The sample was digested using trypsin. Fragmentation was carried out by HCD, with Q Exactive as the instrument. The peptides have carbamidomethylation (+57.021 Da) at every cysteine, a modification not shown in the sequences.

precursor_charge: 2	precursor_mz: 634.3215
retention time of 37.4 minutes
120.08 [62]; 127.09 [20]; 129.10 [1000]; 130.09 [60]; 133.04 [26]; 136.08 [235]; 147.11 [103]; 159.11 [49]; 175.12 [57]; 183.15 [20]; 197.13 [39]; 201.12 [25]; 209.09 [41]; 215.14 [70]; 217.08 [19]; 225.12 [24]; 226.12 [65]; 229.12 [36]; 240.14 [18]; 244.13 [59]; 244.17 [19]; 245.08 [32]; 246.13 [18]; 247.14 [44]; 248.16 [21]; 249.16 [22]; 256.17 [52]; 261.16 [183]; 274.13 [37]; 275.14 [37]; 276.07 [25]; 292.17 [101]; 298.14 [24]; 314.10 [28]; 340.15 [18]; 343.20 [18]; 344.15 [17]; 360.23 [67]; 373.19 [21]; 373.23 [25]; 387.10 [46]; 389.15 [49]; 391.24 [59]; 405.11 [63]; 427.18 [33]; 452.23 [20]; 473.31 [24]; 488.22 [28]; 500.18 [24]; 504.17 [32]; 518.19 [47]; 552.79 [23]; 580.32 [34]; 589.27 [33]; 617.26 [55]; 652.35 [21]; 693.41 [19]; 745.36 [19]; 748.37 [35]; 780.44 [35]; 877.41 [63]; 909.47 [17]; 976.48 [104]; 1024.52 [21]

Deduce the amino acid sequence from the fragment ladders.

Given a precursor m/z of 634.3215 and a charge of 2+, the neutral mass equals 1266.628 Da.

Start at 19.018 (water plus a proton) and follow the y series from the C-terminus:
y1 147.11: +128.09 = K
y2 261.16: +114.05 = N
y3 360.23: +99.07 = V
y4 473.31: +113.08 = L/I
y6 748.37: +275.06 = a gap (could be C(+57.02) + D, in either order)
y7 877.41: +129.04 = E
y8 976.48: +99.07 = V
Between the last y ion and the whole peptide (MH+): 291.16 = a gap (could be K + Y, in either order)

b series, N-terminal residue first, counted from a proton (1.007):
b2 292.17: +291.16 = a gap (could be K + Y, in either order)
b3 391.24: +99.07 = V

Together the steps give <291.16>VE<275.06>LVNK, with each open stretch written as its mass. I and L are not distinguished.

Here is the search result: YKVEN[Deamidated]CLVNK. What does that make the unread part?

291.16: YK, 291.158 by calculation
275.06: N[Deamidated]C[Carbamidomethyl], 275.058 by calculation
Total: 1266.628 Da calculated, 1266.628 Da from the precursor.

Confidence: secure
Fragment matches: 129.10 = y1-H2O; 130.09 = y1-NH3; 133.04 = imm. C(cam); 136.08 = imm. Y; 147.11 = y1; 244.13 = y2-NH3; 261.16 = y2; 275.14 = b2-NH3; 292.17 = b2; 343.20 = y3-NH3; 344.15 = VEN[Deamidated] internal; 360.23 = y3; 373.19 = CLV internal; 387.10 = EN[Deamidated]C-H2O internal; 389.15 = N[Deamidated]CL internal; 391.24 = b3; 405.11 = EN[Deamidated]C internal; 473.31 = y4; 488.22 = N[Deamidated]CLV internal; 504.17 = VEN[Deamidated]C internal; 518.19 = EN[Deamidated]CL internal; 552.79 = y9++; 748.37 = y6; 877.41 = y7; 976.48 = y8